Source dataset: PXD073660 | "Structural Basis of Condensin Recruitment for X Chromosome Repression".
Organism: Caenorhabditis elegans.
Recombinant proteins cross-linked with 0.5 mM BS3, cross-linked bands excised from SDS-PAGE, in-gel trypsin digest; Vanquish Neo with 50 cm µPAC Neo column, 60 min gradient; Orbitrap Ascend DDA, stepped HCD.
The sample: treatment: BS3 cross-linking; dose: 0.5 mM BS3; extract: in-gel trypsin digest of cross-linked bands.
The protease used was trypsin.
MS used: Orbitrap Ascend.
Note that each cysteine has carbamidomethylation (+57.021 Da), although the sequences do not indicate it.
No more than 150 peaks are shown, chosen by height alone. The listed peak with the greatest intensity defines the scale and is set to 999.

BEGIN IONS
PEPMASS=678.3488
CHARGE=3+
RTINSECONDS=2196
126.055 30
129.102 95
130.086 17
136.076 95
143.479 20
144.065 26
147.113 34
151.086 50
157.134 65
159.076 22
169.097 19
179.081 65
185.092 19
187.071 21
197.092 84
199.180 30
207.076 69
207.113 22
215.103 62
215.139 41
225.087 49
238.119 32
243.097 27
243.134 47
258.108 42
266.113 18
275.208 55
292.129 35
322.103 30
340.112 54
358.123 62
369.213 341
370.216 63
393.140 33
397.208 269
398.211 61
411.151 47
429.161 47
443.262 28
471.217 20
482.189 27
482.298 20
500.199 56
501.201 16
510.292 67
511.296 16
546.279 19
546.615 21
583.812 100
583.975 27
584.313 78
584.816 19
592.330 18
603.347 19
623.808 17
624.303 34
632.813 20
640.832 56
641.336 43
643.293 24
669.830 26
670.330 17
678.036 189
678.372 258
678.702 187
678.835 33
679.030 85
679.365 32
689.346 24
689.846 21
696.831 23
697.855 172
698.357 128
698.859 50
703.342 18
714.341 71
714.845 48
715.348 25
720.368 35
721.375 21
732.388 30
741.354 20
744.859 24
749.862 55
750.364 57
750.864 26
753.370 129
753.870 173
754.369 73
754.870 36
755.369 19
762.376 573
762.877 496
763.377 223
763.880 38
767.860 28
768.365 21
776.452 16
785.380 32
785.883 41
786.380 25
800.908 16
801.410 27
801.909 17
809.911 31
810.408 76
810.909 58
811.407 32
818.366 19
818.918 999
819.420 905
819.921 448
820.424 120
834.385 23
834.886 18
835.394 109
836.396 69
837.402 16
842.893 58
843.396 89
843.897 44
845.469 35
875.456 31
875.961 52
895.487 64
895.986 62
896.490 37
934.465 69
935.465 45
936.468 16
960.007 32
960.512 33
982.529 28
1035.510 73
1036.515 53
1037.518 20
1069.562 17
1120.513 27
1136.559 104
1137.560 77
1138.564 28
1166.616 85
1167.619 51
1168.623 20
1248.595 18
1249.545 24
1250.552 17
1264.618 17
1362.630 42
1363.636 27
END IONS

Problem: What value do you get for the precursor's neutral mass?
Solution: Take the m/z, subtract 1.00728, multiply what remains by 3, and you get 2032.025 Da.

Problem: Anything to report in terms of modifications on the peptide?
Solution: Yes, report cyclisation to pyroglutamate on the N-terminus.

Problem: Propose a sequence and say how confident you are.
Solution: {"(-17.03)-QTAIIENNPSHLEQAEKK": 0.99}

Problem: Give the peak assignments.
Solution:
129.102 → y1-H2O
130.086 → y1-NH3
147.113 → y1
185.092 → a2
215.139 → int IE-CO
243.134 → int IE
258.108 → int EQ
266.113 → b3-H2O
275.208 → y2
369.213 → a4
370.216 → a4 iso1
397.208 → b4
398.211 → b4 iso1
471.217 → int IENN
482.298 → a5
510.292 → b5
511.296 → b5 iso1
583.812 → y10++
583.975 → y15+++
584.313 → y10++ iso1
584.816 → y10++ iso2
603.347 → y5
640.832 → y11++
641.336 → y17+++
689.346 → y12-NH3++
689.846 → y12-NH3++ iso1
697.855 → y12++
698.357 → y12++ iso1
698.859 → y12++ iso2
732.388 → y6
753.370 → b7
753.870 → y13-NH3++
754.369 → y13-NH3++ iso1
754.870 → y13-NH3++ iso2
755.369 → y13-NH3++ iso3
762.376 → y13++
762.877 → y13++ iso1
763.377 → y13++ iso2
763.880 → y13++ iso3
809.911 → y14-H2O++
810.408 → y14-NH3++
810.909 → y14-NH3++ iso1
811.407 → y14-NH3++ iso2
818.918 → y14++
819.420 → y14++ iso1
819.921 → y14++ iso2
820.424 → y14++ iso3
845.469 → y7
875.456 → y15++
875.961 → y15++ iso1
982.529 → y8
1069.562 → y9
1166.616 → y10
1167.619 → y10 iso1
1168.623 → y10 iso2